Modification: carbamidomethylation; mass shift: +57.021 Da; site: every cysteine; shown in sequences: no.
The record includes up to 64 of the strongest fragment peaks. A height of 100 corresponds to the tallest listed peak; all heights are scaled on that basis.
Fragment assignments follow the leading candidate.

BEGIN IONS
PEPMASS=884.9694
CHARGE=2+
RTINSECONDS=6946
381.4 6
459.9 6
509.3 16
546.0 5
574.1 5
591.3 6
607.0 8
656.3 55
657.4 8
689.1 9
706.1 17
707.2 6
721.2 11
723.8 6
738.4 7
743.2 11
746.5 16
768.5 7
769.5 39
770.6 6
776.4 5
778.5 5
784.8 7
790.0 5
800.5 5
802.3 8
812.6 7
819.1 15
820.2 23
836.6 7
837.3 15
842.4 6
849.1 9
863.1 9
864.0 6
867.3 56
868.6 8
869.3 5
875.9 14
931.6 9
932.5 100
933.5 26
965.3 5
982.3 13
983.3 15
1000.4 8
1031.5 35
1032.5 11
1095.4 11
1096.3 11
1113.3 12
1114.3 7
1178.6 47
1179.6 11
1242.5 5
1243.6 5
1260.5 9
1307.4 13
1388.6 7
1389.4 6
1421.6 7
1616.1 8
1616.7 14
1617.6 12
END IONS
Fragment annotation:
ion	m/z
y3	381.4
y4	509.3
b5-NH3	574.1
b5	591.3
y5	656.3
y5+i	657.4
b6-NH3	721.2
b6	738.4
y6	769.5
y6+i	770.6
y12^2	784.8
b7-NH3	820.2
b7	837.3
parent-H2O^2	875.9
y7	932.5
y7+i	933.5
b8-H2O	982.3
b8-NH3	983.3
b8	1000.4
y8	1031.5
y8+i	1032.5
b9-H2O	1095.4
b9	1113.3
b9+i	1114.3
y9	1178.6
y9+i	1179.6
b10-H2O	1242.5
b10	1260.5
y10	1307.4
b11	1388.6
b11+i	1389.4
y11	1421.6
b13	1616.7
b13+i	1617.6
Ranking:
  ISFNEFVYIFQEVK[+6.0201] | 99%
Modified residues: a heavy SILAC label on K14 | Elemental formula: C80[13C]6H123N17O23 | Theoretical neutral mass: 1767.9179 Da | Precursor mass error: +3.6 ppm | Share of listed intensity explained: 67% | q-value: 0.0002 | Measured neutral mass: 1767.924 Da | Residues whose order the peaks leave open: I1-S2, E12-V13

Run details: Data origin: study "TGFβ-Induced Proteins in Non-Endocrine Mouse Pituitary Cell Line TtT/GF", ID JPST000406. Organism(s): Mus musculus. The sample: strain: TtT/GF; material: cultured cells; silac mix: vehicle (light) and SB431542 TGFβ receptor I inhibitor (heavy); fraction: fraction 4. Peptides were produced with trypsin as the protease. The instrument in this experiment was LTQ Orbitrap. Fragments were measured at unit resolution, so match them within 0.5 m/z.